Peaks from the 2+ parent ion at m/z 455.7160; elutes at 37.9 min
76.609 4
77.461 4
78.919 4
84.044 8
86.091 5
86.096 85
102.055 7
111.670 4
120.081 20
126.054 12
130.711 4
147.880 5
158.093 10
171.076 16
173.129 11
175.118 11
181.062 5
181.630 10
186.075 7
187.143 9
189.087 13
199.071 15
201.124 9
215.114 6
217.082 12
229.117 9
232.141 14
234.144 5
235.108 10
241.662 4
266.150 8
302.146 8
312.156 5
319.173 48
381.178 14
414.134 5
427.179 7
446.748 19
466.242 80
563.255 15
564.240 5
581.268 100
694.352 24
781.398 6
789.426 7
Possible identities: {"ESLDFSGR": 0.99}
Modifications: none | Calculated monoisotopic mass: 909.4192 Da | Precursor error: -1.9 ppm | Bond coverage: 6 of 7 | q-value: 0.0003 | Protein match: ABC transporter G family member 34 (ABCG34, Q7PC87) | Observed mass: 909.417 Da
Assigned peaks:
mz,ion
175.118,y1
232.141,y2
319.173,y3
466.242,y4
581.268,y5
694.352,y6
217.082,b2
158.093,y1-NH3
215.114,y2-NH3
302.146,y3-NH3
563.255,y5-H2O
564.240,y5-NH3
199.071,b2-H2O
312.156,b3-H2O
427.179,b4-H2O
102.055,a1
189.087,a2
173.129,int(SL-CO)
201.124,int(SL)
229.117,int(LD)
235.108,int(FS)
84.044,imm(E-H2O)
86.096,imm(L/I)
120.081,imm(F)

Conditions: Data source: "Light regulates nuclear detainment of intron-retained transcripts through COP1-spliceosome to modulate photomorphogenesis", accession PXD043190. Sample species: Arabidopsis thaliana. Enzymatic digestion was performed using trypsin. The peptide ions were fragmented by HCD; the mass spectrometer was Orbitrap Fusion.